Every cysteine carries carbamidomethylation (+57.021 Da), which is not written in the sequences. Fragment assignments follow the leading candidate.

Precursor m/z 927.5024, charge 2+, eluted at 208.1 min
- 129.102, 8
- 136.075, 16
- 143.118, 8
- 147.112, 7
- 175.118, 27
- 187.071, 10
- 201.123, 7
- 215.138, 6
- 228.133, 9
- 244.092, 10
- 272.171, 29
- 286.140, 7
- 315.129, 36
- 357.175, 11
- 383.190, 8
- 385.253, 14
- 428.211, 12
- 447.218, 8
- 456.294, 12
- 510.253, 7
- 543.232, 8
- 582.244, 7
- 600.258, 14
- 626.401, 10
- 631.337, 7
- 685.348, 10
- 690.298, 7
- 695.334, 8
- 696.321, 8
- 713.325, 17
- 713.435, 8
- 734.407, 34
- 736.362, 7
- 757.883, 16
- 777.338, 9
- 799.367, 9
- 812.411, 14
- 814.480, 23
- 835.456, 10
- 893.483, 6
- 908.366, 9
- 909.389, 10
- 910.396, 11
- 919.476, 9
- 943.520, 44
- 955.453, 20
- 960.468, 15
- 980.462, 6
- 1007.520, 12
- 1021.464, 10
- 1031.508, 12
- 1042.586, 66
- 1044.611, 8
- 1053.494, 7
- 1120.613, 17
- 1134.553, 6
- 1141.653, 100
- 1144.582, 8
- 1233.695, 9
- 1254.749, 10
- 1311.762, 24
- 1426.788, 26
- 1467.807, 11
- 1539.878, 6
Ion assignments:
y(1)+ +R 175.118
y(2)+ +P 272.171
y(3)+ +L 385.253
y(4)+ +A 456.294
y(6)+ +GL 626.401
y(7)+ +S 713.435
y(8)+ +T 814.480
y(9)+ +E 943.520
y(10)+ +V 1042.586
y(11)+ +V 1141.653
y(12)+ +I 1254.749
y(13)+ +G 1311.762
y(14)+ +D 1426.788
y(15)+ +L 1539.878
b(2)+ +AD 187.071
b(3)+ +Q 315.129
b(4)+ +L 428.211
b(5)+ +D 543.232
b(6)+ +G 600.258
b(8)+ +IV 812.411
b(6)-H2O+ 582.244
b(7)-H2O+ 695.334
b(7)-NH3+ 696.321
b(9)-H2O+ 893.483
internal DQ 244.092
internal LDG 286.140
internal DQL 357.175
ID: ADQLDGIVVETSGLALPR, 99%
PTMs: none
Theoretical neutral mass: 1852.9894 Da
Bonds covered: 15 of 17
Precursor neutral mass: 1852.990 Da
Order taken from the database: A1-D2, G13-L14

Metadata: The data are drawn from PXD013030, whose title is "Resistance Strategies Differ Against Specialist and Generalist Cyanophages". Recorded for this sample: organism: Synechococcus; treatment: cyanophage infection. Proteins were subjected to digestion with trypsin. The spectra come from Q Exactive, and fragmentation was by HCD.